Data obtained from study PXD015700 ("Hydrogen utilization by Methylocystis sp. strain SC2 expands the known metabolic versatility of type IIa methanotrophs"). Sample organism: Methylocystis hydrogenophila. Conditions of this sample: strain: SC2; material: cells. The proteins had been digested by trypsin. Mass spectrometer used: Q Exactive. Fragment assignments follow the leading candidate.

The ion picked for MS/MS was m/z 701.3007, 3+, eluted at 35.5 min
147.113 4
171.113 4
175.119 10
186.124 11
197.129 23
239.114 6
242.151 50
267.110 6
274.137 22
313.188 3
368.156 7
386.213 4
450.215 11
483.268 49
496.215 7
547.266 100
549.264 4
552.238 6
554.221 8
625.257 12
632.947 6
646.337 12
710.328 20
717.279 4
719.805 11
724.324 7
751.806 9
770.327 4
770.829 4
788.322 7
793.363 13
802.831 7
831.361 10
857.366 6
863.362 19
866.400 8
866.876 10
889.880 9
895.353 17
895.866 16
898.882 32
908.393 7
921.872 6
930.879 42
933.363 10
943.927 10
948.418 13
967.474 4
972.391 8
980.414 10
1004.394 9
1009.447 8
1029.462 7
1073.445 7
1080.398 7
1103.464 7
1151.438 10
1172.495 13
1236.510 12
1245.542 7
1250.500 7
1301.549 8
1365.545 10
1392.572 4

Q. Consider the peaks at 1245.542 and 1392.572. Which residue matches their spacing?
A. The gap equals 147.030 and corresponds to methionine (M) with oxidation, which has a residue mass of 147.035.

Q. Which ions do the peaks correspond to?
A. 171.113 [int AV]; 175.119 [y1]; 239.114 [int TH]; 242.151 [b3]; 267.110 [int HE]; 274.137 [y5++]; 313.188 [b4]; 368.156 [int ETH]; 386.213 [y4-CH4SO]; 450.215 [y4]; 483.268 [y5-CH4SO]; 547.266 [y5]; 710.328 [y6]; 719.805 [y12-CH4SO++]; 751.806 [y12++]; 793.363 [y7-CH4SO]; 857.366 [y7]; 863.362 [y15-CH4SO++]; 866.400 [b9]; 895.353 [y15++]; 898.882 [y16-CH4SO++]; 908.393 [y8-CH4SO]; 921.872 [y16-H2O++]; 930.879 [y16++]; 948.418 [y17-CH4SO++]; 972.391 [y8]; 980.414 [y17++]; 1009.447 [y9-CH4SO]; 1029.462 [b10]; 1073.445 [y9]; 1236.510 [y10]; 1245.542 [b12]; 1301.549 [y11-CH4SO]; 1365.545 [y11]; 1392.572 [b13]

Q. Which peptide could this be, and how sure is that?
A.
1. AAVAGETHEYTDM(ox)YPGM(ox)AR, confident, 99%

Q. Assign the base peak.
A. m/z 547.266 = y5; the last 5 residues (PGMAR), charge 1+.

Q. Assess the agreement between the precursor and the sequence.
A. Theory gives m/z 701.3033; the error is then -3.7 ppm.